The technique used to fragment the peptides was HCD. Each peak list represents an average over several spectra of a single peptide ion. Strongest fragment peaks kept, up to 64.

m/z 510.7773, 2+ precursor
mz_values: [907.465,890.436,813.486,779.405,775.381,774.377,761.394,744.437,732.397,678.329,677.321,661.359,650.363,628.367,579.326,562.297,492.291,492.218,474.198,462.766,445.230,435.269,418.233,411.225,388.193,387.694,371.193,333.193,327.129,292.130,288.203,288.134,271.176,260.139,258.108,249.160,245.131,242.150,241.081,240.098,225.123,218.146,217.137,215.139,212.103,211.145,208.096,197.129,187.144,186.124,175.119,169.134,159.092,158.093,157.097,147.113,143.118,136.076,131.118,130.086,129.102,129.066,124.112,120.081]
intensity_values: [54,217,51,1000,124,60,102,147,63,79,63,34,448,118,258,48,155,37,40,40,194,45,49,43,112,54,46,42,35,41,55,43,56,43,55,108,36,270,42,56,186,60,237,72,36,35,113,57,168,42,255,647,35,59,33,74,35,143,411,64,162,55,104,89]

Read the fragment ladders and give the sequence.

The precursor at m/z 510.7773 with charge 2+ has a neutral mass of 1019.540 Da.

The y-ion series, read from the C-terminus, with a start of 19.018 (water plus a proton):
y1 175.119: +156.101 = R
y2 288.203: +113.084 = L/I
y3 435.269: +147.066 = F
y4 492.291: +57.022 = G
y5 579.326: +87.035 = S
y6 650.363: +71.037 = A
y7 779.405: +129.042 = E
y8 907.465: +128.060 = Q
Spacing between the final y ion and MH+: 113.08 = L/I

Start at 1.007 (a proton) and follow the b series from the N-terminus:
b2 242.150: +241.143 = possibly L/I + Q (order not shown)
b3 371.193: +129.043 = E

The spectrum matches LQEASGFIR, whose calculated mass is 1019.540 Da. Note that the steps do not separate L from I.

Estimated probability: 0.99
Annotated peaks: y7 at 779.405, y6 at 650.363, b2 at 242.150, y5 at 579.326, y1 at 175.119, y8-NH3 at 890.436, y8-H2O^2 at 445.230, b2-NH3 at 225.123, y4 at 492.291, y7-H2O at 761.394, imm. F at 120.081, y1-NH3 at 158.093, QE-H2O internal at 240.098, y2-NH3 at 271.176, y2 at 288.203, QE internal at 258.108, y8 at 907.465, y5-NH3 at 562.297, b3 at 371.193, y3 at 435.269, SGF internal at 292.130